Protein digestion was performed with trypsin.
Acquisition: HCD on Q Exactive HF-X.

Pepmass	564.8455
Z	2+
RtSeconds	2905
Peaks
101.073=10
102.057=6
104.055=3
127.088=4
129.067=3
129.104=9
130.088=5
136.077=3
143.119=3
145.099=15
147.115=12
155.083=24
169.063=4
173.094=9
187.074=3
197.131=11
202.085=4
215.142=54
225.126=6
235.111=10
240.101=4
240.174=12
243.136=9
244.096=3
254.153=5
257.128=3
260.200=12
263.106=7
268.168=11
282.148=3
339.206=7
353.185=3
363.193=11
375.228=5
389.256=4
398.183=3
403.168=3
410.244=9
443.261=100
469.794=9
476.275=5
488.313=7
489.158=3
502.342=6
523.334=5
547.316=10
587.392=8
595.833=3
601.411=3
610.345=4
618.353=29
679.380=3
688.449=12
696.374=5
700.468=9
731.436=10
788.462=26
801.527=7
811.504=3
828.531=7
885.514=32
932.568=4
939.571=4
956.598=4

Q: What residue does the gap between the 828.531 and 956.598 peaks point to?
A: For a gap of 128.067, the match is glutamine (Q), with residue mass 128.059.

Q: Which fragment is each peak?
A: Imm-Q = 101.073, y1-H2O = 129.104, y1-NH3 = 130.088, a2 = 145.099, y1 = 147.115, b2-H2O = 155.083, b2 = 173.094, y2 = 260.200, y3 = 375.228, y8-H2O++ = 469.794, y4 = 488.313, y6 = 700.468, y7-NH3 = 811.504, y7 = 828.531, y8-NH3 = 939.571, y8 = 956.598

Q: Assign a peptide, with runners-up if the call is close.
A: {"TAQQIVLDLK": "90%"}
Apparently also in the isolation window: ELPGIAAISEK (2+, m/z 564.33): b2 = 243.136, y3 = 363.193, y4 = 476.275, y5 = 547.316, y6 = 618.353, y7 = 731.436, y8 = 788.462, y9 = 885.514